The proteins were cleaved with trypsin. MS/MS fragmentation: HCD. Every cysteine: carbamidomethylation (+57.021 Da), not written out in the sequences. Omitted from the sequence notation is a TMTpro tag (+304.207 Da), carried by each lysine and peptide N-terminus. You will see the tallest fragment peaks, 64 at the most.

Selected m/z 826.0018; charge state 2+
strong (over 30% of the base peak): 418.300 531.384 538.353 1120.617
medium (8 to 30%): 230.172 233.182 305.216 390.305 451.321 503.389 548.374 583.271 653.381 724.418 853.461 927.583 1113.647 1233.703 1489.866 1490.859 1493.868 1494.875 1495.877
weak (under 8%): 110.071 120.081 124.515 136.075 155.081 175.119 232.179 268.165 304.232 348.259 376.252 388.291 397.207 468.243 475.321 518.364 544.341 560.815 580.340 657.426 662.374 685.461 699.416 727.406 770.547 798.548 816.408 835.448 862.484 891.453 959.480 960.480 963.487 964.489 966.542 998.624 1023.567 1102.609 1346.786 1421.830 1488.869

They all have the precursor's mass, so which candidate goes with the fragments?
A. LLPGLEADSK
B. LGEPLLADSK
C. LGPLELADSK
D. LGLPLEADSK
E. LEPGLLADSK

A - LLPGLEADSK. b and y ions matched in the spectrum: 17 for A, 10 for B, 12 for C, 14 for D and 9 for E.

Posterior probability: 0.99
Assignments:
451.321  y(1)
538.353  y(2)
653.381  y(3)
724.418  y(4)
853.461  y(5)
966.542  y(6)
1023.567  y(7)
1120.617  y(8)
560.815  y(8)^2+
1233.703  y(9)
418.300  b(1)
531.384  b(2)
685.461  b(4)
798.548  b(5)
927.583  b(6)
998.624  b(7)
1113.647  b(8)
835.448  y(5)-18
1102.609  y(8)-18
390.305  a(1)
503.389  a(2)
770.547  a(5)
155.081  internal-PG
268.165  internal-LPG
397.207  internal-PGLE
583.271  internal-PGLEAD
305.216  tag ion